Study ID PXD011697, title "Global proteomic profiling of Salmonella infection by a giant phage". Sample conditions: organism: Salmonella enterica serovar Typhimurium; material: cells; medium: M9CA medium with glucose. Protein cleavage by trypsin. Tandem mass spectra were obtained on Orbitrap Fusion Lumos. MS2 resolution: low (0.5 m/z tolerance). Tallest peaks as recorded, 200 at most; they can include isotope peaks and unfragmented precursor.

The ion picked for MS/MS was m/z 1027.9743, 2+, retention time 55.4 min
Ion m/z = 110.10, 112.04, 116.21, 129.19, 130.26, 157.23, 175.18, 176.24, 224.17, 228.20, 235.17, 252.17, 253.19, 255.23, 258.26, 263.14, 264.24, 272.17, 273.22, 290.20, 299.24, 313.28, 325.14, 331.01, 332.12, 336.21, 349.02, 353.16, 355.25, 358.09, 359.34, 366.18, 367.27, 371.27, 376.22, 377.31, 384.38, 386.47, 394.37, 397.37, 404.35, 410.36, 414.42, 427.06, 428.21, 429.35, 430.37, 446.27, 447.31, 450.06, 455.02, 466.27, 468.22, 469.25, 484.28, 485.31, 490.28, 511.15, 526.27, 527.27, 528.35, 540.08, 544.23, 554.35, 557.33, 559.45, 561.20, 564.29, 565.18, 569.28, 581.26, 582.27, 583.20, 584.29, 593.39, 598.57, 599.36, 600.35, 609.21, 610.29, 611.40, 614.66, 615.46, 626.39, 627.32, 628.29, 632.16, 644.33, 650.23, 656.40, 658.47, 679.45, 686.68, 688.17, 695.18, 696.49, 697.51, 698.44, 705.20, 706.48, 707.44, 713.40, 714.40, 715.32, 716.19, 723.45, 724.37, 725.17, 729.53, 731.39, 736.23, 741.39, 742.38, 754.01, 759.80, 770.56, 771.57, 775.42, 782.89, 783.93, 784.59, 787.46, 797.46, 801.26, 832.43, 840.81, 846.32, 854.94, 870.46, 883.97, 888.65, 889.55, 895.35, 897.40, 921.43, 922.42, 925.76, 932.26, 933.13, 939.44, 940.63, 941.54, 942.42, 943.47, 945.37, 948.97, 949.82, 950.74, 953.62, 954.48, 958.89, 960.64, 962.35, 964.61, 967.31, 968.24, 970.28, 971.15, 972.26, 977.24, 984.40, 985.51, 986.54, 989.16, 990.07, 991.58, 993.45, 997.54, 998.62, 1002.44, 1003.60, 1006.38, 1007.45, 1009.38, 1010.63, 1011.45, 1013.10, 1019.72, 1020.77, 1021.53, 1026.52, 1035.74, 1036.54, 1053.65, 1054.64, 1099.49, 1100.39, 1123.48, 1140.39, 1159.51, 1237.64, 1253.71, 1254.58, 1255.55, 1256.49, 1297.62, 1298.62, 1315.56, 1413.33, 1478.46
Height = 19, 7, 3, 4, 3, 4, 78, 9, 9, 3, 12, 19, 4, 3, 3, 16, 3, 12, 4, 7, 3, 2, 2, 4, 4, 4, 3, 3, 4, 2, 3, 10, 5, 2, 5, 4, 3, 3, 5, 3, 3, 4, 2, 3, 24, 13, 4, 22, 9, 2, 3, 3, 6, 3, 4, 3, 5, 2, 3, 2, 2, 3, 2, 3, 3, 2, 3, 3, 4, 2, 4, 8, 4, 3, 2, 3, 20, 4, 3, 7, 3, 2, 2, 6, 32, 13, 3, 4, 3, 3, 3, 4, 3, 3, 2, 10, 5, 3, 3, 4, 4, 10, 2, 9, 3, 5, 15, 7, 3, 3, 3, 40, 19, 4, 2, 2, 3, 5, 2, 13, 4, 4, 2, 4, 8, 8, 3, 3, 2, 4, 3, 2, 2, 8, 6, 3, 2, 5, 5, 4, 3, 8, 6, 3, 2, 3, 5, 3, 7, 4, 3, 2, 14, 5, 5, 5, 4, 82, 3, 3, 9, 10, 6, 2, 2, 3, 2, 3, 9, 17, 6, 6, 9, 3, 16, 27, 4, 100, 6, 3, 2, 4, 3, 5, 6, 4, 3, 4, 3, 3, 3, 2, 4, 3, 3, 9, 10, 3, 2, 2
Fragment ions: 110.10 is immonium H | 175.18 is y1 | 235.17 is a2 | 263.14 is b2 | 272.17 is y2-H2O | 290.20 is y2 | 376.22 is b3 | 428.21 is y3-H2O | 446.27 is y3 | 447.31 is y3 iso1 | 490.28 is b4 | 544.23 is y4-NH3 | 599.36 is a5 | 610.29 is b5-NH3 | 611.40 is b5-NH3 iso1 | 627.32 is b5 | 628.29 is b5 iso1 | 713.40 is a6 | 715.32 is y12 2+ | 723.45 is b6-H2O | 724.37 is b6-NH3 | 725.17 is b6-NH3 iso1 | 741.39 is b6 | 742.38 is b6 iso1 | 921.43 is b8-H2O | 939.44 is b8 | 984.40 is y8-H2O | 985.51 is y8-NH3 | 986.54 is y8-NH3 iso1 | 1002.44 is y8 | 1003.60 is y8 iso1 | 1099.49 is y9-NH3 | 1100.39 is y9-NH3 iso1 | 1237.64 is b11 | 1297.62 is y11-NH3
Best hit: DFLNHNPTNPSWADRDR
ID confidence: high, 99%
Calculated mass: 2053.9354 Da | Precursor error: -0.7 ppm | Bonds covered: 11 of 16 | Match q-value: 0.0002 | Observed mass: 2053.934 Da